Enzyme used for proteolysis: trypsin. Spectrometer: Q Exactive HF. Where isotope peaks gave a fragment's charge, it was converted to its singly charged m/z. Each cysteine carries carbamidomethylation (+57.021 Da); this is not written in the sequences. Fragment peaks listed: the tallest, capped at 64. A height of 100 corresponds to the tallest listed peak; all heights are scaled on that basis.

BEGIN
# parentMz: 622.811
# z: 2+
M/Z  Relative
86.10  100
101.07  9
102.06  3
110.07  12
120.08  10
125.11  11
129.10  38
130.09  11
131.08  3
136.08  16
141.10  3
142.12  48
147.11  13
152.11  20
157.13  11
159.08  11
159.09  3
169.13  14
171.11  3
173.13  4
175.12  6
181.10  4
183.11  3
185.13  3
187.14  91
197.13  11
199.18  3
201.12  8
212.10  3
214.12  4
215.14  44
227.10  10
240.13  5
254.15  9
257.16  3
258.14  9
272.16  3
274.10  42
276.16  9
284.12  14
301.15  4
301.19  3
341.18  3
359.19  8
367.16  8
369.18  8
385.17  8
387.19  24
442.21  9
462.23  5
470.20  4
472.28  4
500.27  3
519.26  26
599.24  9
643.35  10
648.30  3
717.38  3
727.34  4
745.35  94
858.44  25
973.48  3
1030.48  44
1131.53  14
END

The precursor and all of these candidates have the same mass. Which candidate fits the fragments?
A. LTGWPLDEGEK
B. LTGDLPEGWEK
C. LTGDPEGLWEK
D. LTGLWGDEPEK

B

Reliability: 99%
Fragment ions:
86.10  imm L/I
745.35  y6
187.14  a2
1030.48  y9
215.14  b2
274.10  TGD internal
129.10  y1-H2O
519.26  y4
858.44  y7
387.19  b4
1131.53  y10
284.12  PEG internal
147.11  y1
197.13  b2-H2O
159.08  TG internal
130.09  y1-NH3
227.10  PE internal
258.14  y2-H2O
254.15  b3-H2O
599.24  PEGWE internal
276.16  y2
359.19  a4
369.18  b4-H2O
462.23  y3
472.28  a5
727.34  y6-H2O
648.30  y5
272.16  b3
500.27  b5
159.09  imm W
131.08  TG-CO internal
102.06  imm E